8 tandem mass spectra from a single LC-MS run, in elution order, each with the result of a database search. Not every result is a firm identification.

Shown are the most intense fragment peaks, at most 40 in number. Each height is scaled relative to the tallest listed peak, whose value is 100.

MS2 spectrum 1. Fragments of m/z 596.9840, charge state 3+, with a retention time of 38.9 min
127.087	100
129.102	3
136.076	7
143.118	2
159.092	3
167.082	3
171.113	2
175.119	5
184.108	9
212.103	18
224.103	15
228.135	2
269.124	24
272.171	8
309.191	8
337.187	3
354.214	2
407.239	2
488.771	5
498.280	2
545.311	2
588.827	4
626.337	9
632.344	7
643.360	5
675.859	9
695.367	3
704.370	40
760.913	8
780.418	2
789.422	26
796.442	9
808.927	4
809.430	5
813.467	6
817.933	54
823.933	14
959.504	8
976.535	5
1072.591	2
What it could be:
- NPGLWLE(cam)SVRLEYR: 20%
- NPGLWLESVRLE(cam)YR: 20%
Ion assignments, taking the likeliest candidate: 175.119 (y1) | 704.370 (y10++) | 760.913 (y11++) | 789.422 (y12++) | 212.103 (b2) | 269.124 (b3) | 695.367 (y10-H2O++) | 780.418 (y12-H2O++) | 184.108 (a2) | 136.076 (immonium Y) | 159.092 (immonium W)

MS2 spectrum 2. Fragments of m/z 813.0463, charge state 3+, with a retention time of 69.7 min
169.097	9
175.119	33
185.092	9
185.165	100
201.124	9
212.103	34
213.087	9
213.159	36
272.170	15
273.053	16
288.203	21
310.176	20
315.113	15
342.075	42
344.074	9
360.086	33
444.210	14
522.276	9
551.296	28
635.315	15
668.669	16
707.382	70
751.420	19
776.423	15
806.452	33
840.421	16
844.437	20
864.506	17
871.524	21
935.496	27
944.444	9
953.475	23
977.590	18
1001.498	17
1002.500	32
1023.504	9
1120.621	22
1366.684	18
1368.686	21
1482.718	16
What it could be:
- LVSSENFDDYM(ox)K(cam)EVGVGFATR: 35%
Ion assignments: 175.119 (y1) | 551.296 (y5) | 707.382 (y7) | 806.452 (y8) | 935.496 (y9) | 1120.621 (y10) | 213.159 (b2) | 185.165 (a2)

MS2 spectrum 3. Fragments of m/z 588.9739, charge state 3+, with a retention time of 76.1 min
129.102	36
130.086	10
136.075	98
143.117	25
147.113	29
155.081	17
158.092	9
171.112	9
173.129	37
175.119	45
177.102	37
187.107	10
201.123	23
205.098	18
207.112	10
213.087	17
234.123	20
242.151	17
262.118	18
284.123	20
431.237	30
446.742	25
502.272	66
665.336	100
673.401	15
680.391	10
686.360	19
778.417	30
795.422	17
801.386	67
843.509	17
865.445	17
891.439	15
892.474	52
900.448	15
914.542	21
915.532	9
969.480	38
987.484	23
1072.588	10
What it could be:
- N(deam)GFRPLDVSLYAQQR: 95%
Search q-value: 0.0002; Protein's organism: Homo sapiens
Ion assignments: 175.119 (y1) | 431.237 (y3) | 502.272 (y4) | 665.336 (y5) | 778.417 (y6) | 865.445 (y7) | 686.360 (b6) | 801.386 (b7) | 900.448 (b8) | 987.484 (b9) | 158.092 (y1-NH3) | 969.480 (b9-H2O) | 173.129 (internal SL-CO) | 177.102 (internal GF-CO) | 187.107 (internal VS) | 201.123 (internal SL) | 205.098 (internal GF) | 136.075 (immonium Y)

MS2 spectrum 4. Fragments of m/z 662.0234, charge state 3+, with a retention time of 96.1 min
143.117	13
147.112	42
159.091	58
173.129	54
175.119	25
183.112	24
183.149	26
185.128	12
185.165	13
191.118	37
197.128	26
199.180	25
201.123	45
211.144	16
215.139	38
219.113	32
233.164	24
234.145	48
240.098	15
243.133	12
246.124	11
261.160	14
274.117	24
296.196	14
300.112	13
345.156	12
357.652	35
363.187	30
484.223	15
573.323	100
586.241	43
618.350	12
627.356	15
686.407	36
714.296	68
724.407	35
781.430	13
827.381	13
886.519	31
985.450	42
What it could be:
- (cam)-C(cam)RPDQLTGLSLLPLSEK: 70%
Ion assignments: 147.112 (y1) | 363.187 (y3) | 573.323 (y5) | 686.407 (y6) | 886.519 (y8) | 586.241 (b4) | 714.296 (b5) | 357.652 (b5++) | 827.381 (b6) | 985.450 (b8) | 484.223 (b8-H2O++)

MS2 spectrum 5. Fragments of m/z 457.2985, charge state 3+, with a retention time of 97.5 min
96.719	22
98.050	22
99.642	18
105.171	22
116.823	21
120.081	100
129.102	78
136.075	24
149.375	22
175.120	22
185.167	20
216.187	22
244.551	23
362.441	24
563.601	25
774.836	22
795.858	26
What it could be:
- KGIRWLIELIK isolated at M+1: 55%
Ion assignments: 129.102 (y1-H2O)

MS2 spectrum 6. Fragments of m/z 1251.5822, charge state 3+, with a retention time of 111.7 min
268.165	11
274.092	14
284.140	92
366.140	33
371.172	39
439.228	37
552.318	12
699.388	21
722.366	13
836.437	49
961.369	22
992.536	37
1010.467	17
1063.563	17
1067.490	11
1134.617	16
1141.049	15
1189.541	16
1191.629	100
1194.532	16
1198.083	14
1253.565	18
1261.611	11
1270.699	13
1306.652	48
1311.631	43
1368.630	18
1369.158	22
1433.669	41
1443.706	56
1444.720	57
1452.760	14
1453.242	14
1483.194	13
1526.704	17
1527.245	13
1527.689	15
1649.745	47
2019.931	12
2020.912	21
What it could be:
- GLPWSC(cam)SVEDVQN(deam)FLSDC(cam)TIHDGAAGVHFIYTR: 50%
- GLPWSC(cam)SVEDVQ(deam)NFLSDC(cam)TIHDGAAGVHFIYTR: 10%
Ion assignments, taking the likeliest candidate: 439.228 (y3) | 552.318 (y4) | 699.388 (y5) | 836.437 (y6) | 992.536 (y8) | 1063.563 (y9) | 1134.617 (y10) | 1191.629 (y11) | 1306.652 (y12) | 1443.706 (y13) | 722.366 (y13++) | 2019.931 (y18) | 1010.467 (y18++) | 1198.083 (y21++) | 1311.631 (y23++) | 1369.158 (y24++) | 1433.669 (y25++) | 1483.194 (y26++) | 1526.704 (y27++) | 268.165 (b3) | 1527.689 (b28++) | 1189.541 (y21-NH3++) | 1253.565 (y22-NH3++) | 284.140 (internal PW) | 371.172 (internal PWS) | 1444.720 (y13 isotope)

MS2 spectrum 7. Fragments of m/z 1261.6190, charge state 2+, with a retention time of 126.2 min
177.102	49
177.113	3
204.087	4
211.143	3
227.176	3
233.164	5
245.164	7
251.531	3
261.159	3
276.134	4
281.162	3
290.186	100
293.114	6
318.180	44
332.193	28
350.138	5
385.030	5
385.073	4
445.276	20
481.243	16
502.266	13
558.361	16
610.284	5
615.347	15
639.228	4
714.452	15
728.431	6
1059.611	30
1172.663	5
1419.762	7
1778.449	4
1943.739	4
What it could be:
- (cam)-FIYEGSSDFSC(cam)LPTFGVIIGQK: 40%
Ion assignments: 332.193 (y3) | 445.276 (y4) | 558.361 (y5) | 714.452 (y7) | 1059.611 (y10) | 1419.762 (y13) | 318.180 (b2) | 481.243 (b3) | 610.284 (b4) | 177.102 (a1) | 290.186 (a2) | 211.143 (internal LP) | 227.176 (internal II) | 293.114 (internal YE) | 502.266 (internal PTFGV) | 615.347 (internal PTFGVI)

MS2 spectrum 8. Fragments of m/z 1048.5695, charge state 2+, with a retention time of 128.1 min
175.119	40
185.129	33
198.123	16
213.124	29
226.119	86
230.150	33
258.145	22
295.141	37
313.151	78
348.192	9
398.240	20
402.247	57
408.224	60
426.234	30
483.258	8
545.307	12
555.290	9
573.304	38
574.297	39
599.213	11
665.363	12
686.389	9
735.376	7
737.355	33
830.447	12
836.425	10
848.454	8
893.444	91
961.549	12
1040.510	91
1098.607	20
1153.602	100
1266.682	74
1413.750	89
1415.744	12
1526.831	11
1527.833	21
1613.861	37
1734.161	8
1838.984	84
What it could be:
- (cam)-VTPQSLFILFGVYGDVQR: 70%
Ion assignments: 175.119 (y1) | 402.247 (y3) | 574.297 (y5) | 737.355 (y6) | 836.425 (y7) | 893.444 (y8) | 1040.510 (y9) | 1153.602 (y10) | 1266.682 (y11) | 1413.750 (y12) | 1526.831 (y13) | 1613.861 (y14) | 1838.984 (y16) | 258.145 (b2) | 483.258 (b4) | 830.447 (b7) | 665.363 (b6-H2O) | 230.150 (a2) | 198.123 (internal PQ-CO) | 226.119 (internal PQ) | 295.141 (internal PQS-H2O) | 313.151 (internal PQS) | 348.192 (internal SLF) | 426.234 (internal PQSL) | 573.304 (internal PQSLF) | 686.389 (internal PQSLFI)

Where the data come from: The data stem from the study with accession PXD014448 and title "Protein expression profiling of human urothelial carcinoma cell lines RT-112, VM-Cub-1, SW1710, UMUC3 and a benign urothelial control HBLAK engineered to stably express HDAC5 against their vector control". The sample derives from Homo sapiens. The study examines how stable lentiviral overexpression of HDAC5 changes the proteome of four urothelial carcinoma cell lines (RT112, VM-Cub-1, SW1710, UM-UC-3), each compared with its vector-only control. A benign immortalized urothelial cell line (HBLAK) with vector only was included as a non-cancerous reference. Conditions of this sample: strain: RT-112; material: cultured cells; genotype: HDAC5 overexpression (lentiviral); health: urothelial carcinoma; medium: DMEM GlutaMAX with 10% fetal calf serum. The proteins underwent trypsin digestion. Spectra were acquired by HCD fragmentation; the instrument was Q Exactive.